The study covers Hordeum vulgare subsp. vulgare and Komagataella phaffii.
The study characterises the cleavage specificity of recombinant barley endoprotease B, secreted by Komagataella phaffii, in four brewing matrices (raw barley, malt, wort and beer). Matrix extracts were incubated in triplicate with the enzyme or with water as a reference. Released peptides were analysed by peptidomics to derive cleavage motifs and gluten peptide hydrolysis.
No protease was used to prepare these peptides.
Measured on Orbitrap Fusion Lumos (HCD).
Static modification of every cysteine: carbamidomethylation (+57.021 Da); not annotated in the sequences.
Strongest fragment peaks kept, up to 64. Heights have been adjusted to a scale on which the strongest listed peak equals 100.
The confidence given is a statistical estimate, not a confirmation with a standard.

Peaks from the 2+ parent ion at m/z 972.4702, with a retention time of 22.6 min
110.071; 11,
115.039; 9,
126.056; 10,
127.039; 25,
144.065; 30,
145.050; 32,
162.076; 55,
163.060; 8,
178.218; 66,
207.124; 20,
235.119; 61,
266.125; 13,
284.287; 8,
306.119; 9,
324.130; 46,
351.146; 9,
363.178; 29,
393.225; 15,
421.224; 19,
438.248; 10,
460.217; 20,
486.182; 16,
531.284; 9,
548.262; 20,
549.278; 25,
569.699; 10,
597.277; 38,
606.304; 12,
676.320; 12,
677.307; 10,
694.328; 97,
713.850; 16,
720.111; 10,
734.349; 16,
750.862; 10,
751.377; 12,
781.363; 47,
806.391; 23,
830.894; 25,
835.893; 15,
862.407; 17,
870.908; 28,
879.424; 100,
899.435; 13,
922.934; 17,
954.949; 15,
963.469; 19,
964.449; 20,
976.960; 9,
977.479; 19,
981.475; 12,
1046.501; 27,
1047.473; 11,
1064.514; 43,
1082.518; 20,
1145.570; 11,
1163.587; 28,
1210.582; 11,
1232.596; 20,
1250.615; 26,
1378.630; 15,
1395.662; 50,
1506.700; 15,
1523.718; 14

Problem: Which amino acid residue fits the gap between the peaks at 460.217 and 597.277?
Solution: The interval measures 137.060 and matches histidine (H), residue mass 137.059.

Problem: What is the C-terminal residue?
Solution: Glutamine [Q].

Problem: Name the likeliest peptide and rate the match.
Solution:
1. VSPHQGQQTTVSPHQGQQ (0.99)

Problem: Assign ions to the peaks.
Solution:
ion	m/z
immonium H	110.071
internal PH-28	207.124
internal PH	235.119
internal HQ	266.125
internal PHQ	363.178
a4	393.225
b4	421.224
y4	460.217
internal PHQGQ	548.262
b5	549.278
y5	597.277
b6	606.304
internal PHQGQQ	676.320
y6-17	677.307
y6	694.328
b7	734.349
y7	781.363
y15^2	830.894
b8	862.407
y16-17^2	870.908
y16^2	879.424
b17^2	899.435
y17^2	922.934
b9	963.469
y9-17	964.449
y9	981.475
b10-18	1046.501
b10-17	1047.473
b10	1064.514
y10	1082.518
b11-18	1145.570
b11	1163.587
y11	1210.582
b12-18	1232.596
b12	1250.615
y13-17	1378.630
y13	1395.662
y14-17	1506.700
y14	1523.718

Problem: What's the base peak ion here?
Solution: You are looking at y16^2 at m/z 879.424, which corresponds to the last 16 residues (PHQGQQTTVSPHQGQQ), charge 2+.

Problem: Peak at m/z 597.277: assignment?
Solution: The peak at m/z 597.277 is the ion y5, which here means the last 5 residues (HQGQQ), charge 1+.